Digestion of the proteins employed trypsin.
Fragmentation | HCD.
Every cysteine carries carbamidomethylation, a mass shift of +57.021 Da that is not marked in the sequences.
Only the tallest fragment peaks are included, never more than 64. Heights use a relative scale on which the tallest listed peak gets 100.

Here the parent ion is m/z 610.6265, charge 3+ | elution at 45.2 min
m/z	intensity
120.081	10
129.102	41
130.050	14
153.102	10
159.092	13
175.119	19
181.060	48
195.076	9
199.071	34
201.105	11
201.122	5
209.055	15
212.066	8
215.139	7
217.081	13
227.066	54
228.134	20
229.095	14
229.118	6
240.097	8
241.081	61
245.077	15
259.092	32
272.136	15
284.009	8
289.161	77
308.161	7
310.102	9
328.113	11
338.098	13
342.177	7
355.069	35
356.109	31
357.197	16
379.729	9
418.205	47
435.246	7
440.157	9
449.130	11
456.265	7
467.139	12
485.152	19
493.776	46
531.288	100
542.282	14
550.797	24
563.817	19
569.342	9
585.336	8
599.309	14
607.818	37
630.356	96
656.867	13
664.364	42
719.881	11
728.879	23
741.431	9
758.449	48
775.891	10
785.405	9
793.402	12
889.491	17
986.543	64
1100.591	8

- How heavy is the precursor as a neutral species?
  1828.858 Da, i.e. (m/z − 1.00728) × 3.

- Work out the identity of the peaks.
  175.12 is y1; 289.16 is y2; 418.21 is y3; 531.29 is y4; 630.36 is y5; 758.45 is y6; 379.73 is y6++; 889.49 is y7; 986.54 is y8; 493.78 is y8++; 1100.59 is y9; 550.80 is y9++; 607.82 is y10++; 664.36 is y11++; 728.88 is y12++; 793.40 is y13++; 245.08 is b2; 272.14 is y2-NH3; 741.43 is y6-NH3; 542.28 is y9-NH3++; 599.31 is y10-NH3++; 719.88 is y12-H2O++; 227.07 is b2-H2O; 356.11 is b3-H2O; 485.15 is b4-H2O; 217.08 is a2; 228.13 is internal-LN; 241.08 is internal-EE-H2O; 259.09 is internal-EE; 342.18 is internal-LNN; 357.20 is internal-PMK; 456.27 is internal-PMKV

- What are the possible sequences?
  #1 EDEELNNPMKVLENR (prob. 0.99)

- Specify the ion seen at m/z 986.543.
  m/z 986.543 = y8; the last 8 residues (PMKVLENR), charge 1+.

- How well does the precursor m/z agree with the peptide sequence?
  Theoretical m/z = 610.6281, thus error = -2.7 ppm.